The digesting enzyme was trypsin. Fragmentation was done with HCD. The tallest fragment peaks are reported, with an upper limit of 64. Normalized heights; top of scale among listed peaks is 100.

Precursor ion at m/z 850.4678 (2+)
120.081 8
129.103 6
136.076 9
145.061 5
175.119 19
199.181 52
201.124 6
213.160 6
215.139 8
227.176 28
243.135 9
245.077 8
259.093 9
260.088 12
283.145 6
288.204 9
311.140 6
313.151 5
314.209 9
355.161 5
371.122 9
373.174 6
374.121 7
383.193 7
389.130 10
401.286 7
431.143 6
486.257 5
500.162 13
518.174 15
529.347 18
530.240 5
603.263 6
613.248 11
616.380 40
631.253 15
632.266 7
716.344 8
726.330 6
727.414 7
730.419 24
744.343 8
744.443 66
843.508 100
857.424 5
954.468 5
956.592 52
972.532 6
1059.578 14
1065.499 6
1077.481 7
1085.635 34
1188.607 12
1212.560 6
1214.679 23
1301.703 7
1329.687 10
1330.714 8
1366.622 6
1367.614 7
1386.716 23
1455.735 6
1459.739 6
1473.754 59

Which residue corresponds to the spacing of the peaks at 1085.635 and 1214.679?
The spacing of 129.044 matches glutamate (E), whose residue mass is 129.043.

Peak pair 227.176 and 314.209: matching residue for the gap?
The gap equals 87.033 and corresponds to serine (S), which has a residue mass of 87.032.

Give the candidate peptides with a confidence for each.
{"LLSGDEEIVQSGAIIR": "very strong, 99%"}

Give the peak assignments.
y8 843.508
y7 744.443
y14 1473.754
a2 199.181
y9 956.592
y6 616.380
y10 1085.635
b2 227.176
y13 1386.716
y11 1214.679
y1 175.119
y5 529.347
int. SGD 260.088
int. SGDE 389.130
int. EI 243.135
y2 288.204
b3 314.209
int. EE 259.093
b7 744.343
int. EI-CO 215.139
a7 716.344
int. DE 245.077
int. DEE 374.121
y3 401.286
y7-NH3 727.414
y14-H2O 1455.735
b7-H2O 726.330
int. LS 201.124
int. LSGD 373.174
int. IV 213.160
int. GDEE 431.143
b8 857.424
int. SG 145.061
b5 486.257